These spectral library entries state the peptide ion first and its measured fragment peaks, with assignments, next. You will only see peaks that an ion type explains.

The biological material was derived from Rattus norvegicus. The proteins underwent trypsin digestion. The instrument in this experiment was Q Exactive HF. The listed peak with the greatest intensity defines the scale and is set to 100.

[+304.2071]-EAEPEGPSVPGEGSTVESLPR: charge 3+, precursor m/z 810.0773
    1228.618, int 100 (y12+)
    634.337, int 43 (b3+)
    860.432, int 29 (b5+)
    917.454, int 21 (b6+)
    945.500, int 12 (y9+)
    1083.529, int 12 (b8-H2O+)
    1131.565, int 11 (y11+)
    224.103, int 11 (internal-GPS-H2O)
    1210.604, int 7 (y12-H2O+)
    284.124, int 6 (internal-PEG)
    167.082, int 6 (internal-PS-H2O)
    1074.543, int 6 (y10+)
    505.295, int 5 (b2+)
    1200.608, int 4 (b9+)
    155.082, int 4 (internal-GP)
    434.257, int 4 (b1+)
    472.288, int 4 (y4+)
    801.448, int 4 (y7+)
    1182.594, int 4 (b9-H2O+)
    601.331, int 4 (y5+)
    272.172, int 4 (y2+)
    1101.540, int 4 (b8+)
    888.477, int 3 (y8+)
    227.103, int 3 (internal-EP)
    700.400, int 3 (y6+)
    899.443, int 3 (b6-H2O+)
    606.342, int 3 (a3+)
    832.437, int 3 (a5+)
    1172.613, int 3 (a9+)
    731.390, int 2 (b4+)
    842.423, int 2 (b5-H2O+)
    1327.686, int 2 (y13+)
    157.097, int 2 (internal-PS-CO)
    175.119, int 2 (y1+)
    255.145, int 2 (y2-NH3+)
    185.092, int 2 (internal-PS)
    341.146, int 1 (internal-PGEG)
    242.114, int 1 (internal-GPS)
    616.326, int 1 (b3-H2O+)
    199.108, int 1 (internal-EP-CO)
    305.215, int 1 (cleaved tag)
    1056.532, int 1 (y10-H2O+)
Assignment confidence: firm, 99%

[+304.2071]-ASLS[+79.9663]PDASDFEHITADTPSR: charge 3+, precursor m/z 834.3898
    747.363, int 100 (y7+)
    110.071, int 97 (H immonium)
    460.251, int 77 (y4+)
    997.505, int 71 (y9+)
    860.446, int 57 (y8+)
    645.389, int 52 (b4-H3PO4+)
    857.467, int 52 (b6-H3PO4+)
    1130.564, int 45 (b9-H3PO4+)
    348.256, int 43 (a1+)
    1543.733, int 30 (b12-H3PO4+)
    1406.674, int 27 (b11-H3PO4+)
    928.504, int 26 (b7-H3PO4+)
    1273.620, int 24 (y11+)
    305.214, int 23 (cleaved tag)
    646.316, int 21 (y6+)
    175.119, int 21 (y1+)
    376.251, int 20 (b1+)
    120.081, int 20 (F immonium)
    1388.648, int 19 (y12+)
    1758.789, int 17 (y16+)
    1126.552, int 17 (y10+)
    575.277, int 16 (y5+)
    548.372, int 14 (a3+)
    213.087, int 14 (internal-PD)
    251.150, int 12 (internal-HI)
    359.204, int 12 (y3+)
    342.177, int 12 (y3-NH3+)
    463.283, int 11 (b2+)
    167.081, int 10 (internal-PS-H2O)
    576.367, int 10 (b3+)
    1475.673, int 10 (y13+)
    223.155, int 9 (internal-HI-CO)
    972.470, int 9 (b16-H3PO4++)
    1015.541, int 8 (b8-H3PO4+)
    185.092, int 7 (internal-PS)
    955.444, int 6 (b6+)
    1504.654, int 6 (b11+)
    773.860, int 6 (y14++)
Assignment confidence: firm, 99%

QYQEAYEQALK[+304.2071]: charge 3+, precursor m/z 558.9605
    451.319, int 100 (y1+)
    136.076, int 52 (Y immonium)
    564.404, int 43 (y2+)
    305.214, int 19 (cleaved tag)
    635.442, int 19 (y3+)
    620.268, int 15 (b5+)
    403.162, int 13 (b3-NH3+)
    240.098, int 11 (internal-QE-H2O)
    783.331, int 11 (b6+)
    602.257, int 10 (b5-H2O+)
    329.145, int 10 (internal-QEA)
    292.129, int 10 (b2+)
    492.210, int 8 (internal-YQEA)
    531.219, int 8 (b4-H2O+)
    258.108, int 8 (internal-QE)
    293.112, int 8 (internal-YE)
    311.135, int 7 (internal-QEA-H2O)
    265.118, int 6 (internal-YE-CO)
    746.474, int 5 (y4-NH3+)
    765.322, int 5 (b6-H2O+)
    532.204, int 5 (b4-NH3+)
    420.188, int 4 (b3+)
    549.232, int 4 (b4+)
Assignment confidence: firm, 99%

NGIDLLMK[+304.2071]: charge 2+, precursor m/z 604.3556
    582.360, int 100 (y2+)
    451.320, int 58 (y1+)
    695.445, int 54 (y3+)
    172.072, int 49 (b2+)
    400.183, int 32 (b4+)
    923.555, int 31 (y5+)
    285.156, int 30 (b3+)
    808.529, int 17 (y4+)
    144.077, int 15 (a2+)
    383.156, int 13 (b4-NH3+)
    268.129, int 12 (b3-NH3+)
    286.140, int 12 (internal-GID)
    229.118, int 10 (internal-ID)
    201.123, int 8 (internal-ID-CO)
    382.172, int 8 (b4-H2O+)
    305.214, int 7 (cleaved tag)
    513.267, int 6 (b5+)
    496.240, int 6 (b5-NH3+)
    342.202, int 5 (internal-IDL)
    143.118, int 4 (internal-GI-CO)
    485.272, int 4 (a5+)
    171.113, int 3 (internal-GI)
    257.161, int 3 (a3+)
    267.145, int 3 (b3-H2O+)
    495.256, int 3 (b5-H2O+)
    199.180, int 3 (internal-LL-CO)
    399.224, int 2 (internal-GIDL)
    227.176, int 2 (internal-LL)
    905.546, int 1 (y5-H2O+)
    155.045, int 1 (b2-NH3+)
Assignment confidence: firm, 99%

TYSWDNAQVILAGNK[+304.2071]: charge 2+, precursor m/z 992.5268
    806.505, int 100 (y5+)
    693.421, int 93 (y4+)
    622.384, int 93 (y3+)
    919.589, int 87 (y6+)
    1018.658, int 39 (y7+)
    451.320, int 30 (y1+)
    1146.716, int 20 (y8+)
    565.363, int 20 (y2+)
    237.123, int 19 (a2+)
    159.092, int 17 (W immonium)
    265.118, int 14 (b2+)
    838.336, int 12 (b7+)
    274.119, int 12 (internal-SW)
    750.273, int 11 (b6-NH3+)
    305.214, int 11 (cleaved tag)
    389.146, int 10 (internal-SWD)
    1129.692, int 10 (y8-NH3+)
    1217.755, int 9 (y9+)
    301.113, int 9 (internal-DNA)
    352.150, int 9 (b3+)
    334.140, int 8 (b3-H2O+)
    1048.442, int 8 (b9-NH3+)
    949.374, int 7 (b8-NH3+)
    653.256, int 7 (b5+)
    246.124, int 6 (internal-SW-CO)
    552.208, int 6 (internal-YSWD)
    767.299, int 6 (b6+)
    789.482, int 6 (y5-NH3+)
    314.146, int 6 (internal-NAQ)
    635.246, int 5 (b5-H2O+)
    487.193, int 5 (internal-WDNA)
    902.565, int 5 (y6-NH3+)
    1446.822, int 5 (y11+)
    429.173, int 5 (internal-DNAQ)
    416.157, int 4 (internal-WDN)
    1331.797, int 4 (y10+)
    136.076, int 4 (Y immonium)
    413.214, int 4 (internal-NAQV)
    676.394, int 4 (y4-NH3+)
    520.220, int 4 (b4-H2O+)
    1065.464, int 4 (b9+)
    605.357, int 4 (y3-NH3+)
    503.188, int 4 (internal-SWDN)
    230.077, int 3 (internal-DN)
    1001.635, int 3 (y7-NH3+)
Assignment confidence: firm, 99%

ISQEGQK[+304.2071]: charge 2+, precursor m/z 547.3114
    451.319, int 100 (y1+)
    636.399, int 98 (y3+)
    765.441, int 64 (y4+)
    216.097, int 35 (internal-SQ)
    579.377, int 24 (y2+)
    619.372, int 23 (y3-NH3+)
    875.489, int 19 (y5-H2O+)
    562.350, int 18 (y2-NH3+)
    305.214, int 15 (cleaved tag)
    747.430, int 14 (y4-H2O+)
    311.171, int 14 (b3-H2O+)
    345.140, int 13 (internal-SQE)
    258.108, int 13 (internal-QE)
    173.128, int 11 (a2+)
    186.087, int 10 (internal-GQ)
    315.129, int 8 (internal-QEG)
    230.113, int 8 (internal-QE-CO)
    297.119, int 7 (internal-QEG-H2O)
    876.472, int 7 (y5-NH3+)
    183.113, int 7 (b2-H2O+)
    201.123, int 7 (b2+)
    198.087, int 6 (internal-SQ-H2O)
    748.415, int 5 (y4-NH3+)
    240.097, int 5 (internal-QE-H2O)
    980.529, int 4 (y6+)
    893.498, int 4 (y5+)
    561.367, int 3 (y2-H2O+)
    329.182, int 3 (b3+)
    402.161, int 3 (internal-SQEG)
    458.223, int 3 (b4+)
Assignment confidence: firm, 99%